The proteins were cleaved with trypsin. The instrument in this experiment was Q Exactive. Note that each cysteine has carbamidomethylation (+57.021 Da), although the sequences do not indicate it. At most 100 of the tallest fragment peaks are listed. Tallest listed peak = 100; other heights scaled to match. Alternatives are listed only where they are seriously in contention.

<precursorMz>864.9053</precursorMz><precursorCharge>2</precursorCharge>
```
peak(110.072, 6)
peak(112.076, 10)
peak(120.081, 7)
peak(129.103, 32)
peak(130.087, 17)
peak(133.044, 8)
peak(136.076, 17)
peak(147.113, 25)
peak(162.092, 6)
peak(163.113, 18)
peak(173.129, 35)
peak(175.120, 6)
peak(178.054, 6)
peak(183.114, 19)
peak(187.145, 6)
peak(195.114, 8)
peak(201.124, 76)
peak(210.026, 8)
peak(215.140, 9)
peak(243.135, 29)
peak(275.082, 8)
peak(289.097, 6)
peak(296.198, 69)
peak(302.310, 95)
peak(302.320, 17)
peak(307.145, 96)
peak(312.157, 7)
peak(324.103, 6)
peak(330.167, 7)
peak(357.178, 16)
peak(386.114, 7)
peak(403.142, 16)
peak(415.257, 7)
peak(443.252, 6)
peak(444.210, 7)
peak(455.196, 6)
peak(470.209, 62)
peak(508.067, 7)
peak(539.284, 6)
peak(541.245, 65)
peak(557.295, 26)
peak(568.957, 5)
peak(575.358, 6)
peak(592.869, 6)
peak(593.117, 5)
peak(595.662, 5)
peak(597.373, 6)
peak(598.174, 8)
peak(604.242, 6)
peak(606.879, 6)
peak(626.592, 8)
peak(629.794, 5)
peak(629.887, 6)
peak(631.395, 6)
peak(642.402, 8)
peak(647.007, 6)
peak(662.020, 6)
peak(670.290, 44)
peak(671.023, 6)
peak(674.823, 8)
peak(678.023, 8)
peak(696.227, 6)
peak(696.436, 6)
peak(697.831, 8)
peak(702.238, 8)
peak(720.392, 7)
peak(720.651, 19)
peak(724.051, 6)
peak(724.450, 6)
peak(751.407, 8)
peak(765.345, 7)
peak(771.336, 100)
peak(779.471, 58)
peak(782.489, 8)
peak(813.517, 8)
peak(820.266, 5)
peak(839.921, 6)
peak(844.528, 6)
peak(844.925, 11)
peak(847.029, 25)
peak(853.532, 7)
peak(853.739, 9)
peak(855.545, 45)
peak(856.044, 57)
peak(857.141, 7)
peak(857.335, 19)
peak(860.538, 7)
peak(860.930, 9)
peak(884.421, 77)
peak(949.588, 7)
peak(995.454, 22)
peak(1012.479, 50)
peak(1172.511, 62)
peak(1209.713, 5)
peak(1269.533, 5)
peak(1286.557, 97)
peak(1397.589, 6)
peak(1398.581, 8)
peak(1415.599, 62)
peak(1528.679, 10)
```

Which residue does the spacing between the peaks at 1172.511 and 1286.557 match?
The gap comes to 114.046. The residue that fits is asparagine (N), residue mass 114.043.

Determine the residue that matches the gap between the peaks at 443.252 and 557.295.
The residue matching the gap of 114.043 is asparagine (N), residue mass 114.043.

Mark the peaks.
147.113,y1
307.145,y2
470.209,y3
541.245,y4
670.290,y5
771.336,y6
884.421,y7
1012.479,y8
1172.511,y9
1286.557,y10
1415.599,y11
1528.679,y12
201.124,b2
443.252,b4
557.295,b5
129.103,y1-H2O
130.087,y1-NH3
995.454,y8-NH3
1269.533,y10-NH3
1397.589,y11-H2O
1398.581,y11-NH3
183.114,b2-H2O
296.198,b3-H2O
539.284,b5-H2O
173.129,a2
415.257,a4
187.145,LT-CO internal
215.140,LT internal
243.135,LE internal
275.082,NC internal
289.097,CQ internal
312.157,SLE-H2O internal
324.103,YC internal
330.167,SLE internal
357.178,LEN internal
403.142,NCQ internal
444.210,SLEN internal
133.044,imm. C(cam)
136.076,imm. Y

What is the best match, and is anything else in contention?
1. LSLENCQLTEAYCK, high

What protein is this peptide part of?
NACHT domain-containing protein (A0A3Q1MRD1), residues 518 to 531.

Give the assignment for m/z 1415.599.
m/z 1415.599: y11, the last 11 residues (ENCQLTEAYCK), charge 1+.

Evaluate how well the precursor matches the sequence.
With a calculated m/z of 864.9002, the error comes to +5.9 ppm.